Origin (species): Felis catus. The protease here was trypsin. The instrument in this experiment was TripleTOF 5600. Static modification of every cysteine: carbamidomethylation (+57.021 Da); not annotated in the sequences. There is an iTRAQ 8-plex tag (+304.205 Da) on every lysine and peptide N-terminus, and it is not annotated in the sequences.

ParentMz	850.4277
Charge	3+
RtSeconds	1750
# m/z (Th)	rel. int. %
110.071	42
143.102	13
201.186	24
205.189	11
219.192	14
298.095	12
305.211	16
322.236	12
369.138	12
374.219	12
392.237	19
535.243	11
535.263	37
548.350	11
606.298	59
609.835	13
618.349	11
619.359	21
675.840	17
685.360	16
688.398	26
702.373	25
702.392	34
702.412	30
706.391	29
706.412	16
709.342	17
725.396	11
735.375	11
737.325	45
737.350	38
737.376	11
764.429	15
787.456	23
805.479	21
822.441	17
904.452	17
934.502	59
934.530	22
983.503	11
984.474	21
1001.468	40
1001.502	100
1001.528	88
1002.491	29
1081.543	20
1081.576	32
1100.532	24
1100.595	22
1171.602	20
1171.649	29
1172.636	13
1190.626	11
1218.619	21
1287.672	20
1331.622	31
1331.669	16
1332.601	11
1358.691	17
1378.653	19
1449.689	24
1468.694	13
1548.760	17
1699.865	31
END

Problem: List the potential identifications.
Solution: SVGASVEFHCAVPSDQGTQLR, 99%

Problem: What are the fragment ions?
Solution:
702.392,y6
904.452,y8
1001.502,y9
1171.602,y11
1331.622,y12
1468.694,y13
1001.468,y18 2+
392.237,b1
619.359,b4
706.412,b5
805.479,b6
934.502,b7
1081.576,b8
1218.619,b9
609.835,b9 2+
1378.653,b10
1449.689,b11
1548.760,b12
685.360,y6-NH3
983.503,y9-H2O
984.474,y9-NH3
688.398,b5-H2O
787.456,b6-H2O
298.095,internal HC
110.071,imm H
305.211,tag ion

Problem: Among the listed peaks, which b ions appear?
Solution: b1, b4, b5, b6, b7, b8, b9, b10, b11 and b12.

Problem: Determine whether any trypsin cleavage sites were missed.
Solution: Zero missed sites.

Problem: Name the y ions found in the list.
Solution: y6, y8, y9, y11, y12, y13 and y18.

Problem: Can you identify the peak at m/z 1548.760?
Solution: The annotation at m/z 1548.760 is b12, which stands for the first 12 residues (SVGASVEFHCAV), charge 1+.